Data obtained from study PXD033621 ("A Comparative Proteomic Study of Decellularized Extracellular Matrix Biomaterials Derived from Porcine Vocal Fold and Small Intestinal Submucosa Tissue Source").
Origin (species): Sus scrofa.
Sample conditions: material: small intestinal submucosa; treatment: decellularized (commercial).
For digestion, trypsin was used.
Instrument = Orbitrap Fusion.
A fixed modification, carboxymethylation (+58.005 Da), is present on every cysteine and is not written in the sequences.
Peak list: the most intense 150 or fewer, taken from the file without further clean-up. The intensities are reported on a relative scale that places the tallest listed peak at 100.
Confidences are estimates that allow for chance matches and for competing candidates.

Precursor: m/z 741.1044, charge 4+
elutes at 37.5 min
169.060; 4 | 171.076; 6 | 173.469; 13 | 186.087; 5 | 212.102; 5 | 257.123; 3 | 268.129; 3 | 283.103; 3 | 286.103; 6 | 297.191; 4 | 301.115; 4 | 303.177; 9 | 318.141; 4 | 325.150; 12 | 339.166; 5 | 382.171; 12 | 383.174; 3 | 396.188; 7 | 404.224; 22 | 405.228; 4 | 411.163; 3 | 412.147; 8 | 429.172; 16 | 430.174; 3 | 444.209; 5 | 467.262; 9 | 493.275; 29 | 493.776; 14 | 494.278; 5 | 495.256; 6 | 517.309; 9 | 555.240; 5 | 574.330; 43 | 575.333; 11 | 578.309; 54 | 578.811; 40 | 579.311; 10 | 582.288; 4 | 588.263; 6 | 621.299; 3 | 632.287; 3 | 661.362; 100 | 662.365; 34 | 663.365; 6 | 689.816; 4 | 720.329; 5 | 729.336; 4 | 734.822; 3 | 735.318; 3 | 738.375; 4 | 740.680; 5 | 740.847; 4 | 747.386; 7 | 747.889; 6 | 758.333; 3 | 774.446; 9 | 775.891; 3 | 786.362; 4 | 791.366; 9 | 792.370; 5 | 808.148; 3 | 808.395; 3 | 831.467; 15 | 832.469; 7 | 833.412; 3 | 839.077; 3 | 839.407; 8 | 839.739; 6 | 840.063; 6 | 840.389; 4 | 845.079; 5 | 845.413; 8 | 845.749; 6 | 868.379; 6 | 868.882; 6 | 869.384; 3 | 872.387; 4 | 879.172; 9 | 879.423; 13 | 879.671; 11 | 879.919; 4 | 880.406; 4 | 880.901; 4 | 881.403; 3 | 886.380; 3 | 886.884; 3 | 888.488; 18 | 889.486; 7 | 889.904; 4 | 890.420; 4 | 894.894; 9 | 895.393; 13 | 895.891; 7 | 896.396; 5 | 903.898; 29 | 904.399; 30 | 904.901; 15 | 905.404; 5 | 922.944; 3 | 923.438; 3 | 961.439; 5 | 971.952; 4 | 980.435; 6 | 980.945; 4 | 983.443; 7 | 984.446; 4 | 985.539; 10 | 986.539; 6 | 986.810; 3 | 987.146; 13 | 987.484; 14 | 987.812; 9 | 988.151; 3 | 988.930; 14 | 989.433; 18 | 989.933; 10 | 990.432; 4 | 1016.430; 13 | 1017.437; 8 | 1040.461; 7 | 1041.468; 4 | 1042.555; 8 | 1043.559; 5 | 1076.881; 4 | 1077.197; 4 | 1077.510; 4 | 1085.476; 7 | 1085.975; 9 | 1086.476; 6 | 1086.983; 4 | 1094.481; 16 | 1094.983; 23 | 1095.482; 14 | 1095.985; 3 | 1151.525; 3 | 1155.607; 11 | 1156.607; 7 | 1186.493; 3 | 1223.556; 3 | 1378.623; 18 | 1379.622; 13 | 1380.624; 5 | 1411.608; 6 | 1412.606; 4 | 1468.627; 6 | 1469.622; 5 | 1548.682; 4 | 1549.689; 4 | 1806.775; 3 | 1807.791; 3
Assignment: GDAGQP[+15.9949]GEKGSP[+15.9949]GP[+15.9949]QGPP[+15.9949]GAP[+15.9949]GPGGISGITGAR (prob. 0.65) or something unlisted (prob. 0.35)
Fragment ions:
ion	m/z
y3	303.177
y4	404.224
y5	517.309
y6	574.330
y7	661.362
y8	774.446
y9	831.467
y10	888.488
y11	985.539
y11 2+	493.275
y12	1042.555
y13	1155.607
y13 2+	578.309
y17 2+	747.386
y28 3+	845.079
b4	301.115
b5	429.172
b15	1411.608
b16	1468.627
b16 2+	734.822
b19 2+	868.379
b20	1806.775
b20 2+	903.898
b22 2+	988.930
b25 2+	1094.481
b4-H2O	283.103
b5-H2O	411.163
b5-NH3	412.147
b10-H2O	895.393
b20-H2O 2+	894.894
b25-H2O 2+	1085.476
internal P[+15.9949]G	171.076
internal GQ	186.087
internal GPG	212.102
internal AGQ	257.123
internal GPP[+15.9949]	268.129
internal GPP[+15.9949]G	325.150
internal PP[+15.9949]GA	339.166
internal P[+15.9949]GPGG	382.171
internal P[+15.9949]QGP	396.188
internal P[+15.9949]GPGGI	495.256
internal P[+15.9949]GPGG isotope	383.174
y4 isotope	405.228
b5 isotope	430.174
y11 2+ isotope	493.776
y11 2+ 2nd isotope	494.278
y6 isotope	575.333
y13 2+ isotope	578.811
y13 2+ 2nd isotope	579.311
y7 isotope	662.365
y7 2nd isotope	663.365
b16 2+ isotope	735.318
y17 2+ isotope	747.889
y9 isotope	832.469
y28 3+ isotope	845.413
y28 3+ 2nd isotope	845.749
b19 2+ isotope	868.882
b19 2+ 2nd isotope	869.384
y10 isotope	889.486
b10-H2O isotope	896.396
b20 2+ isotope	904.399
b20 2+ 2nd isotope	904.901
b20 2+ 3rd isotope	905.404
y11 isotope	986.539
b22 2+ isotope	989.433
b22 2+ 2nd isotope	989.933
b22 2+ 3rd isotope	990.432
y12 isotope	1043.559
b25-H2O 2+ isotope	1085.975
b25-H2O 2+ 2nd isotope	1086.476
b25-H2O 2+ 3rd isotope	1086.983
b25 2+ isotope	1094.983
b25 2+ 2nd isotope	1095.482
b25 2+ 3rd isotope	1095.985
y13 isotope	1156.607
b15 isotope	1412.606
b16 isotope	1469.622
b20 isotope	1807.791